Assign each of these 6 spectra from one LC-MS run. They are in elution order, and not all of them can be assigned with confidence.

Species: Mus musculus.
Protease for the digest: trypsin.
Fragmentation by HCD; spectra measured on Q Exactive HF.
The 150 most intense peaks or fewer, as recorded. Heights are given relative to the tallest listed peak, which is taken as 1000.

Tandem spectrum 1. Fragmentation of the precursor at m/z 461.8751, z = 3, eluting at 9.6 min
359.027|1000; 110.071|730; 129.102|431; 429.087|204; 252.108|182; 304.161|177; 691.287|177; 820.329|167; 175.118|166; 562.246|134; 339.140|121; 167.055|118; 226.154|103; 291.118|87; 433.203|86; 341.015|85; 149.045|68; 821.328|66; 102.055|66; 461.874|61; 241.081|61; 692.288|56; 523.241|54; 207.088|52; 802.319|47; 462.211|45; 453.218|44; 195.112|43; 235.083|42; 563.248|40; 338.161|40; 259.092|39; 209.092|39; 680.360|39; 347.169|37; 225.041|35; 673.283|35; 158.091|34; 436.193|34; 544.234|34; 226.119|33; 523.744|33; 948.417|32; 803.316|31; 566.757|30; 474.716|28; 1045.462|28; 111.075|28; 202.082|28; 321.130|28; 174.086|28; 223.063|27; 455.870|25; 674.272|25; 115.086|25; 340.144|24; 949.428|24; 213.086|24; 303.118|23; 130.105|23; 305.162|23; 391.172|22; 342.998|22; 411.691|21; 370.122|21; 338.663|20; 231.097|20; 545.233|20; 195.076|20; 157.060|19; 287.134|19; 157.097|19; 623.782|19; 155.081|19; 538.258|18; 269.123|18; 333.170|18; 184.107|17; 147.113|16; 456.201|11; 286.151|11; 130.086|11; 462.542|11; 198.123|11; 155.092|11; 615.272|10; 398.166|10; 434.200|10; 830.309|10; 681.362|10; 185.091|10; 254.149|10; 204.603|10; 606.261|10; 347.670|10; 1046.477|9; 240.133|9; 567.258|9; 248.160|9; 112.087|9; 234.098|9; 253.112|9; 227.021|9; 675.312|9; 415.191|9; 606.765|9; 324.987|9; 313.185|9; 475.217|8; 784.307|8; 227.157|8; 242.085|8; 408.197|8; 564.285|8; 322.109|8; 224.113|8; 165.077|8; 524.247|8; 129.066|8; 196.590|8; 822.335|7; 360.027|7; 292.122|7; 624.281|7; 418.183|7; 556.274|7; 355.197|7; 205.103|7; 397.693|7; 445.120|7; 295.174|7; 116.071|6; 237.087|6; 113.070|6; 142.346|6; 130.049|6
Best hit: HNSPKEEEEER (confidence 99%)
PTMs: none; Mass error: -2.0 ppm; Termini: one end was not made by the enzyme
Labelled peaks:
mz,ion
102.055,imm E
110.071,imm H
111.075,imm H isotope
112.087,imm R-NH3
157.097,SP-CO internal
158.091,y1-NH3+
174.086,NS-CO internal
175.118,y1+
185.091,SP internal
202.082,NS internal
224.113,a2+
226.154,PK internal
227.157,PK internal isotope
231.097,EE-CO internal
234.098,b2-H2O+
235.083,b2-NH3+
241.081,EE-H2O internal
242.085,EE-H2O internal isotope
252.108,b2+
253.112,b2+ isotope
259.092,EE internal
286.151,y2-H2O+
287.134,y2-NH3+
295.174,SPK-H2O internal
304.161,y2+
305.162,y2+ isotope
313.185,SPK internal
321.130,b3-H2O+
338.161,b6-H2O++
338.663,b6-H2O++ isotope
339.140,b3+
340.144,b3+ isotope
347.169,b6++
347.670,b6++ isotope
355.197,PKE internal
408.197,a4+
411.691,b7++
415.191,y3-H2O+
418.183,b4-H2O+
433.203,y3+
436.193,b4+
455.870,precursor-H2O+++
456.201,precursor-H2O+++ isotope
461.874,precursor+++
462.211,precursor+++ isotope
462.542,precursor+++ 2nd isotope
474.716,y7++
475.217,y7++ isotope
523.241,y8++
523.744,y8++ isotope
524.247,y8++ 2nd isotope
544.234,y4-H2O+
545.233,y4-H2O+ isotope
562.246,y4+
563.248,y4+ isotope
564.285,b5+
566.757,y9++
567.258,y9++ isotope
615.272,y10-NH3++
623.782,y10++
624.281,y10++ isotope
673.283,y5-H2O+
675.312,b6-H2O+
691.287,y5+
692.288,y5+ isotope
802.319,y6-H2O+
803.316,y6-H2O+ isotope
820.329,y6+
821.328,y6+ isotope
822.335,y6+ 2nd isotope
948.417,y7+
949.428,y7+ isotope

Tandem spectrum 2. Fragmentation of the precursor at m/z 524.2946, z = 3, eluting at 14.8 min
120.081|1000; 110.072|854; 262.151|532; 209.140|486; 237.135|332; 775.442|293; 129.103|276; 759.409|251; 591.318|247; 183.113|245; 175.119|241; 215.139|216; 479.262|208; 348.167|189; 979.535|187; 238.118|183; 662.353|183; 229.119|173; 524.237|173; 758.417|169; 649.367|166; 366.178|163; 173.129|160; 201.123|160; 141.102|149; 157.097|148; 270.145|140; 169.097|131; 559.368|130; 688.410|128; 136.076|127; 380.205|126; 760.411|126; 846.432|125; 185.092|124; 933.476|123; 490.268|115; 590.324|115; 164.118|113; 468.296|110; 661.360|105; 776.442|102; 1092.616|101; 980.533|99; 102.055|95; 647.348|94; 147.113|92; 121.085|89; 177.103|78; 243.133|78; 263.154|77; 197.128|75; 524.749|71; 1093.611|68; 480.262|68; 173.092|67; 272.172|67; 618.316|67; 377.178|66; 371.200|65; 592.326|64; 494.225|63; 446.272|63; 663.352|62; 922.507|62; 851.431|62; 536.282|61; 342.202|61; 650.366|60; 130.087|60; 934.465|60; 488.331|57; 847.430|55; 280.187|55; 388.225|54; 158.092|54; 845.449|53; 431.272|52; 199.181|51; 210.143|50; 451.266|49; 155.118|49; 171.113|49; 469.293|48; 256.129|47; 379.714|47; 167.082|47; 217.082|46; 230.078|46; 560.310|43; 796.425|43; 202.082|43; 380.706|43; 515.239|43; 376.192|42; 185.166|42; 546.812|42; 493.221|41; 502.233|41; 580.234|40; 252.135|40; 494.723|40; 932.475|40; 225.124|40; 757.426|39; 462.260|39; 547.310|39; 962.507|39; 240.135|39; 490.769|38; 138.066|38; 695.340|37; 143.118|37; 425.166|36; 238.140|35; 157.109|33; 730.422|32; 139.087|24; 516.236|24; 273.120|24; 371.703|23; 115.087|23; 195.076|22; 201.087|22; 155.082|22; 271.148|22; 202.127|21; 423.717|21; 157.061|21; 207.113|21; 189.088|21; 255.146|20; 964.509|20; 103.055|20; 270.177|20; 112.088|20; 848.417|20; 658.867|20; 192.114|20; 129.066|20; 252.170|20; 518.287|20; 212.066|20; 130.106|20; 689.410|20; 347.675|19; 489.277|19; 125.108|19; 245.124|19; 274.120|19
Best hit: HVEILGFSEAK(cam)RK (confidence 75%)
Labelled peaks:
mz,ion
102.055,imm E
110.072,imm H
112.088,imm R-NH3
120.081,imm F
121.085,imm F isotope
129.103,y1-H2O+
130.087,y1-NH3+
130.106,y1-H2O+ isotope
143.118,LG-CO internal
147.113,y1+
171.113,LG internal
173.092,EA-CO internal
189.088,SE-CO internal
201.087,EA internal
201.123,VE-CO internal
202.127,VE-CO internal isotope
209.140,a2+
210.143,a2+ isotope
215.139,EI-CO internal
217.082,SE internal
225.124,EI-H2O internal
229.119,VE internal
237.135,b2+
238.140,b2+ isotope
240.135,b4++
243.133,EI internal
280.187,y4++
342.202,VEI internal
348.167,b3-H2O+
366.178,b3+
379.714,y6-NH3++
388.225,y6++
451.266,a4+
479.262,b4+
480.262,b4+ isotope
488.331,y3+
490.268,y8++
490.769,y8++ isotope
518.287,precursor-H2O+++
546.812,y9++
547.310,y9++ isotope
559.368,y4+
649.367,b6+
650.366,b6+ isotope
658.867,y11-H2O++
688.410,y5+
689.410,y5+ isotope
757.426,y6-H2O+
758.417,y6-NH3+
775.442,y6+
776.442,y6+ isotope
922.507,y7+
962.507,y8-NH3+
979.535,y8+
980.533,y8+ isotope
1092.616,y9+
1093.611,y9+ isotope

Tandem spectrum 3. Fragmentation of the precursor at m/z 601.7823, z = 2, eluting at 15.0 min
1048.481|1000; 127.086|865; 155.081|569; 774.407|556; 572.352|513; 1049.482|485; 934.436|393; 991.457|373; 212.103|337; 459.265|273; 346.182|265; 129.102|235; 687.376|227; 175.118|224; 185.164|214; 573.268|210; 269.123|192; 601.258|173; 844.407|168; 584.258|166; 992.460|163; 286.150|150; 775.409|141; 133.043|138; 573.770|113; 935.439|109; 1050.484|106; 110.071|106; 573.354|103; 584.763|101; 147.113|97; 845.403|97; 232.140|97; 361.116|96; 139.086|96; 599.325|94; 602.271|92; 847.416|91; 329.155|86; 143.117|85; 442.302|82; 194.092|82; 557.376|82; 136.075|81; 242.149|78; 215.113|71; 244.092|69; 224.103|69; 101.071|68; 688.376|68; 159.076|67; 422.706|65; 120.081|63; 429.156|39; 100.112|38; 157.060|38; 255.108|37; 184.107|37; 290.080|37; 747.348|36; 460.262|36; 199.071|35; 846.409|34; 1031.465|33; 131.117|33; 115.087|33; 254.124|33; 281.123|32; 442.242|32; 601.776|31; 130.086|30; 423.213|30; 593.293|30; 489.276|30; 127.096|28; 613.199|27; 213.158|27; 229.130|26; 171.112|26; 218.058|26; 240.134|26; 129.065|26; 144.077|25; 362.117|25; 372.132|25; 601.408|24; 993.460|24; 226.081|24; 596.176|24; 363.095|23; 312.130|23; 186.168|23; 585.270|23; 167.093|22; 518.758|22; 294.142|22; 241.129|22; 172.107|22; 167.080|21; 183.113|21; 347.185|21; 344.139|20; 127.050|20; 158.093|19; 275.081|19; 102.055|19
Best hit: no confident match

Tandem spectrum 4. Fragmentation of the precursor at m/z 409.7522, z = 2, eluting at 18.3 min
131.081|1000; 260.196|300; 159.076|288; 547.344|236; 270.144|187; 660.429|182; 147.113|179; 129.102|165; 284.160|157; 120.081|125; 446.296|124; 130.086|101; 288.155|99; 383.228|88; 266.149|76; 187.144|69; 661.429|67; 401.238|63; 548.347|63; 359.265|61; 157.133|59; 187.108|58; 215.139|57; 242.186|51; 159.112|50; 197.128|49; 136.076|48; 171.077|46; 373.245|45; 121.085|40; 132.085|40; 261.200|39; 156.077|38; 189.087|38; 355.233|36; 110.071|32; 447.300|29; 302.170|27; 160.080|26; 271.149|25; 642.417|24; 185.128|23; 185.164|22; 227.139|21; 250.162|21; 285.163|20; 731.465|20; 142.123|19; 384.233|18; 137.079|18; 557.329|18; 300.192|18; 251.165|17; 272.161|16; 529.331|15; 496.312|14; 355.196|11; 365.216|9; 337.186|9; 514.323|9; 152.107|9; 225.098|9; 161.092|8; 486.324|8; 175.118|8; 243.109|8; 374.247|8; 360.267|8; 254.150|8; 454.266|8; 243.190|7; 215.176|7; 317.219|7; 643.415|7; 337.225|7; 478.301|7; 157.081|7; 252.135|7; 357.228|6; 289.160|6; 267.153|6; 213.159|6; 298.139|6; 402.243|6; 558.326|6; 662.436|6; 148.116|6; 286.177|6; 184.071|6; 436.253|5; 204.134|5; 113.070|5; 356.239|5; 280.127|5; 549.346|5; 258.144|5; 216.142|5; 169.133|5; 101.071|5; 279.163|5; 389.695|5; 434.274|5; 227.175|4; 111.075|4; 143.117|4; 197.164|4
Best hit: SALTSVLK (confidence 99%)
PTMs: none; Mass error: -1.3 ppm; Termini: one end was not made by the enzyme
Labelled peaks:
mz,ion
129.102,y1-H2O+
130.086,y1-NH3+
131.081,a2+
132.085,a2+ isotope
147.113,y1+
148.116,y1+ isotope
157.133,AL-CO internal
159.076,b2+
159.112,SV-CO internal
160.080,b2+ isotope
161.092,TS-CO internal
171.077,TS-H2O internal
185.128,AL internal
185.164,VL-CO internal
187.108,SV internal
189.087,TS internal
213.159,VL internal
215.139,y4-NH3++
242.186,y2-H2O+
243.190,y2-H2O+ isotope
254.150,b3-H2O+
260.196,y2+
261.200,y2+ isotope
270.144,TSV-H2O internal
271.149,TSV-H2O internal isotope
272.161,b3+
284.160,LTS-H2O internal
285.163,LTS-H2O internal isotope
286.177,ALT internal
288.155,TSV internal
289.160,TSV internal isotope
300.192,SVL internal
302.170,LTS internal
355.196,b4-H2O+
357.228,y7-H2O++
359.265,y3+
360.267,y3+ isotope
401.238,precursor-NH3++
446.296,y4+
447.300,y4+ isotope
529.331,y5-H2O+
547.344,y5+
548.347,y5+ isotope
549.346,y5+ 2nd isotope
642.417,y6-H2O+
643.415,y6-H2O+ isotope
660.429,y6+
661.429,y6+ isotope
662.436,y6+ 2nd isotope
731.465,y7+

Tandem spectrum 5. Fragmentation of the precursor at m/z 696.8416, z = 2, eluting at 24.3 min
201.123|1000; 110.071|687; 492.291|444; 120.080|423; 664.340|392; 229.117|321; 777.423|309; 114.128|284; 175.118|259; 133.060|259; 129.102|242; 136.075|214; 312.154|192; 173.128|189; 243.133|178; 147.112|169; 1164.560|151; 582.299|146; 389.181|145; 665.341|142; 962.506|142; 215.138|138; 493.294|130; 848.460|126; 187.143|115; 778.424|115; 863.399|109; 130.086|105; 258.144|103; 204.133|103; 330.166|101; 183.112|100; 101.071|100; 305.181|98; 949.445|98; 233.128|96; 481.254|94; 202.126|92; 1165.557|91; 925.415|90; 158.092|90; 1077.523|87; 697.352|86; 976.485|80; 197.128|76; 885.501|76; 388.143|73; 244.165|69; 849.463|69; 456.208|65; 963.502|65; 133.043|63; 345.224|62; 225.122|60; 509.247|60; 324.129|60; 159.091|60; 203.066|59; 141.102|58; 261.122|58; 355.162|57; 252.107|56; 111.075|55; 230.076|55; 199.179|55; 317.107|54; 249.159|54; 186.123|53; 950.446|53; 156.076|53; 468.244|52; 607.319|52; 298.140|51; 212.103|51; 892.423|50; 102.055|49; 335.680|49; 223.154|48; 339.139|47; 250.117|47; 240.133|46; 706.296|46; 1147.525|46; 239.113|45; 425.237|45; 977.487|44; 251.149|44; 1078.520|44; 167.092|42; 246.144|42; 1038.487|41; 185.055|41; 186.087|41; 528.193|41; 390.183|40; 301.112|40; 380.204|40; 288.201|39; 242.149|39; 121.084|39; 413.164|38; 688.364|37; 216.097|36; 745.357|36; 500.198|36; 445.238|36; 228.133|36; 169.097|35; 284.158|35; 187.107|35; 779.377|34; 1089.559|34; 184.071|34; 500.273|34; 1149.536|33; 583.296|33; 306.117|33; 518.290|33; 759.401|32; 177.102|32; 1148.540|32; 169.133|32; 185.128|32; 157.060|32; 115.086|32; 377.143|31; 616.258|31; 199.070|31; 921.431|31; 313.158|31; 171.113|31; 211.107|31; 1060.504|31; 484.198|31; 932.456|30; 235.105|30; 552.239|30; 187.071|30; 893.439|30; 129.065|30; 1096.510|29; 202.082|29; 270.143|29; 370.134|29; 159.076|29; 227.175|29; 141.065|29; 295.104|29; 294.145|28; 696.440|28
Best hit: DLSDNALGDFGIR (confidence 99%)
PTMs: none; Mass error: +0.4 ppm; Termini: one end was not made by the enzyme
Labelled peaks:
mz,ion
120.080,imm F
121.084,imm F isotope
158.092,y1-NH3+
175.118,y1+
201.123,a2+
202.126,a2+ isotope
211.107,b2-H2O+
229.117,b2+
242.149,ALG internal
288.201,y2+
298.140,b3-H2O+
301.112,DNA internal
317.107,SDN internal
345.224,y3+
377.143,GDFG internal
388.143,SDNA internal
413.164,b4-H2O+
492.291,y4+
493.294,y4+ isotope
528.193,b5-NH3+
607.319,y5+
616.258,b6+
664.340,y6+
665.341,y6+ isotope
777.423,y7+
778.424,y7+ isotope
848.460,y8+
849.463,y8+ isotope
962.506,y9+
963.502,y9+ isotope
1060.504,y10-NH3+
1077.523,y10+
1078.520,y10+ isotope
1147.525,y11-NH3+
1164.560,y11+
1165.557,y11+ isotope

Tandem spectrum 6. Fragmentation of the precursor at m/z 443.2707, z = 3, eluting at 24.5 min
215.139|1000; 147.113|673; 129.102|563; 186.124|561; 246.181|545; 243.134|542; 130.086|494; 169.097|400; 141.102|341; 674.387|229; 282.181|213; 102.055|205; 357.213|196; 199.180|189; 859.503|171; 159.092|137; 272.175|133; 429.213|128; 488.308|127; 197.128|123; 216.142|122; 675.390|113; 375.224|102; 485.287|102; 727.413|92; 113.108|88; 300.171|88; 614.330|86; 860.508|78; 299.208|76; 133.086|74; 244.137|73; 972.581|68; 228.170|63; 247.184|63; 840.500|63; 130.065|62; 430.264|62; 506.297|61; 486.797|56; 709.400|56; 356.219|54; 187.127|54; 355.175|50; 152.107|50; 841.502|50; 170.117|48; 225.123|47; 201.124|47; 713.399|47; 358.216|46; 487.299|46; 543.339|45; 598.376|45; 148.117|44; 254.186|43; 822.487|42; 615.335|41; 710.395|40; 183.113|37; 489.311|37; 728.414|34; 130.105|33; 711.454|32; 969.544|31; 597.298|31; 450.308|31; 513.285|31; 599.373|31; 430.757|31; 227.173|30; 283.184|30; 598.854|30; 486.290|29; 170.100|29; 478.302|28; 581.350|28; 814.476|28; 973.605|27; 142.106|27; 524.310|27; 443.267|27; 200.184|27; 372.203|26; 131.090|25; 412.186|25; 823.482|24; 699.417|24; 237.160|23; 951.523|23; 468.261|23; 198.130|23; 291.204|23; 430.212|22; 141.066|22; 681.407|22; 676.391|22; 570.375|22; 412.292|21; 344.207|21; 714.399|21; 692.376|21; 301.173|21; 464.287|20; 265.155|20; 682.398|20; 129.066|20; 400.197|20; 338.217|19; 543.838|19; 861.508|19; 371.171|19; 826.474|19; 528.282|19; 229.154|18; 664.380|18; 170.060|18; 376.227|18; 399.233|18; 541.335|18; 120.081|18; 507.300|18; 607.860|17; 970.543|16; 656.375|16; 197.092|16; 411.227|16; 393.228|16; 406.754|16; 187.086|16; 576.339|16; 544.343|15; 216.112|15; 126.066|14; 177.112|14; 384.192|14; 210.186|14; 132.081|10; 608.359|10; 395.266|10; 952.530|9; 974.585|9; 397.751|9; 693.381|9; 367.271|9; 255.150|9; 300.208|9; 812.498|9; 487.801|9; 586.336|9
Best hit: LELLK(cam)WIEVK (confidence 75%)
Labelled peaks:
mz,ion
102.055,imm E
129.102,y1-H2O+
130.086,y1-NH3+
130.105,y1-H2O+ isotope
131.090,y1-NH3+ isotope
147.113,y1+
148.117,y1+ isotope
159.092,imm W
199.180,LL-CO internal
200.184,LL-CO internal isotope
215.139,a2+
216.142,a2+ isotope
225.123,b2-H2O+
227.173,LL internal
228.170,y2-H2O+
229.154,y2-NH3+
243.134,b2+
244.137,b2+ isotope
246.181,y2+
247.184,y2+ isotope
272.175,WI-CO internal
299.208,LK(cam) internal
300.171,WI internal
300.208,LK(cam) internal isotope
301.173,WI internal isotope
344.207,K(cam)W-CO internal
356.219,b3+
357.213,y3-H2O+
358.216,y3-H2O+ isotope
372.203,K(cam)W internal
375.224,y3+
376.227,y3+ isotope
412.292,LLK(cam) internal
429.213,WIE internal
430.212,WIE internal isotope
443.267,precursor+++
485.287,LK(cam)W internal
486.290,LK(cam)W internal isotope
486.797,y7++
487.299,y7++ isotope
487.801,y7++ 2nd isotope
488.308,y4+
489.311,y4+ isotope
528.282,WIEV internal
541.335,ELLK(cam) internal
543.339,y8++
543.838,y8++ isotope
544.343,y8++ 2nd isotope
598.376,LLK(cam)W internal
598.854,y9-H2O++
599.373,LLK(cam)W internal isotope
607.860,y9++
608.359,y9++ isotope
614.330,K(cam)WIE internal
615.335,K(cam)WIE internal isotope
656.375,y5-H2O+
674.387,y5+
675.390,y5+ isotope
676.391,y5+ 2nd isotope
812.498,a6+
822.487,b6-H2O+
840.500,b6+
841.502,b6+ isotope
859.503,y6+
860.508,y6+ isotope
861.508,y6+ 2nd isotope
972.581,y7+